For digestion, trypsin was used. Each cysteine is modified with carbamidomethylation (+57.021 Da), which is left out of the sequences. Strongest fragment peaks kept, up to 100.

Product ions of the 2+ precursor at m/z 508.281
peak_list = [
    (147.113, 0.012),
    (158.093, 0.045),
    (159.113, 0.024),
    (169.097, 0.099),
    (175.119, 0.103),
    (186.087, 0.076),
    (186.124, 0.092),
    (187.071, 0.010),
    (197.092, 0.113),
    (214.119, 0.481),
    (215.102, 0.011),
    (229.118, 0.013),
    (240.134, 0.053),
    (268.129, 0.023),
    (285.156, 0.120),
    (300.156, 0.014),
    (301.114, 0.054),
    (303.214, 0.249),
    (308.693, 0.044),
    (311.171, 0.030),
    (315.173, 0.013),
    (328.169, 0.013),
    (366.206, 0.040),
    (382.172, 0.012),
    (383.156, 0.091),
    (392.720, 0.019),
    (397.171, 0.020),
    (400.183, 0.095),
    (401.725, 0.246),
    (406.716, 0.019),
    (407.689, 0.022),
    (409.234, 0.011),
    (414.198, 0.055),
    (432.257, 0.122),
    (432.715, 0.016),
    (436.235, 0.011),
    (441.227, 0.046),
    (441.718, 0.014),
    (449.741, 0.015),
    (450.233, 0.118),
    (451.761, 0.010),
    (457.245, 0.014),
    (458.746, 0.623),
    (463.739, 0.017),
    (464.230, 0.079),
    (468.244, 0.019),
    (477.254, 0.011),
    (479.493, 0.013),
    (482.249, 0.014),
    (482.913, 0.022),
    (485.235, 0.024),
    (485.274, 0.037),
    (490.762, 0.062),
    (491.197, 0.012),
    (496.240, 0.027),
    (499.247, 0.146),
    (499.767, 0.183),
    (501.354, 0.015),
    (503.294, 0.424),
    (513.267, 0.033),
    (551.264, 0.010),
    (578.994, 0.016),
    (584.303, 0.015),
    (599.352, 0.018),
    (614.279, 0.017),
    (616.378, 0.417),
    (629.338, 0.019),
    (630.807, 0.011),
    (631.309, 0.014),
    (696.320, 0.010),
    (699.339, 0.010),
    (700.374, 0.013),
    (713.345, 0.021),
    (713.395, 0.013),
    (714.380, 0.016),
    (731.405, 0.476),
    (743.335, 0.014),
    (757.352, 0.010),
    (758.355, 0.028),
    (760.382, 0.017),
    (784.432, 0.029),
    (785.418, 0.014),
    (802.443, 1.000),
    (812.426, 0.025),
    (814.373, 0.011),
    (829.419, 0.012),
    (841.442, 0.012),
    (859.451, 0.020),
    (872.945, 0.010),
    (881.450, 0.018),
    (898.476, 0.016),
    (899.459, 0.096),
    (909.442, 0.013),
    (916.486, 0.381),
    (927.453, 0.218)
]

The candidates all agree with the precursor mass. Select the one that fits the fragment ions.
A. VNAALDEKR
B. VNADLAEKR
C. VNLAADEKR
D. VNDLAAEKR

B

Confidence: very strong
Fragment assignments:
ion	m/z
y1-NH3	158.09
y1	175.12
internal-NA	186.09
a2	186.12
internal-AD	187.07
b2-NH3	197.09
b2	214.12
internal-DL	229.12
b3-NH3	268.13
b3	285.16
internal-ADL	300.16
internal-NAD	301.11
y2	303.21
y5(2+)	308.69
y6(2+)	366.21
b4-H2O	382.17
b4-NH3	383.16
y7-H2O(2+)	392.72
b4	400.18
y7(2+)	401.73
internal-NADL	414.20
y3	432.26
y8-H2O(2+)	449.74
y8-NH3(2+)	450.23
y8(2+)	458.75
a5	485.27
b5-NH3	496.24
precursor-NH3(2+)	499.77
y4	503.29
b5	513.27
b6	584.30
y5-NH3	599.35
y5	616.38
b7-NH3	696.32
b7	713.35
y6-H2O	713.40
y6-NH3	714.38
y6	731.41
y7-H2O	784.43
y7-NH3	785.42
y7	802.44
b8	841.44
y8-H2O	898.48
y8-NH3	899.46
y8	916.49